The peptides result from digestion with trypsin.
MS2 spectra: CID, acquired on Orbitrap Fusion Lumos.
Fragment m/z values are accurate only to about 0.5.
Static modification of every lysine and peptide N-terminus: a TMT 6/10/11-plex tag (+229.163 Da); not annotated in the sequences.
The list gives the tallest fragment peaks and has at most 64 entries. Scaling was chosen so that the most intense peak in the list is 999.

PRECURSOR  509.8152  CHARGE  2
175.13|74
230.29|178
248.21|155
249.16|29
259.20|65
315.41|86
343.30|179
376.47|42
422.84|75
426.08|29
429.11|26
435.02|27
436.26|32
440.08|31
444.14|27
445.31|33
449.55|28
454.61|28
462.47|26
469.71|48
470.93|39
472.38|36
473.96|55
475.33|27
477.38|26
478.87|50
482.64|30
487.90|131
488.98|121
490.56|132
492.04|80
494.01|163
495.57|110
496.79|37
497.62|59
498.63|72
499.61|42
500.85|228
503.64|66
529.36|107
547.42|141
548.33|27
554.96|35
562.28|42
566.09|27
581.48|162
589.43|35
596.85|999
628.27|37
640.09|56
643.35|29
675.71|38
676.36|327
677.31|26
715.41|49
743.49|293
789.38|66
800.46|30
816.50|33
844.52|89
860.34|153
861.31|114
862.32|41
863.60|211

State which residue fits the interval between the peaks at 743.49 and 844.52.
Measured gap 101.03 versus residue mass 101.05: a match to threonine (T).

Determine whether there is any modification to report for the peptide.
No reportable modification.

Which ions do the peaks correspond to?
y1	175.13
y6	676.36
b1	343.30
b3	547.42
b5	743.49
b6	844.52
y2-NH3	259.20
a1	315.41
y5 or b3-H2O	529.36
precursor-H2O++	500.85
b3 M+1	548.33
y6 M+1	677.31

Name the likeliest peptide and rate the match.
IFGPVTR
ID confidence: 95%

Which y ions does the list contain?
y1 and y6.

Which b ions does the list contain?
b1, b3, b5 and b6.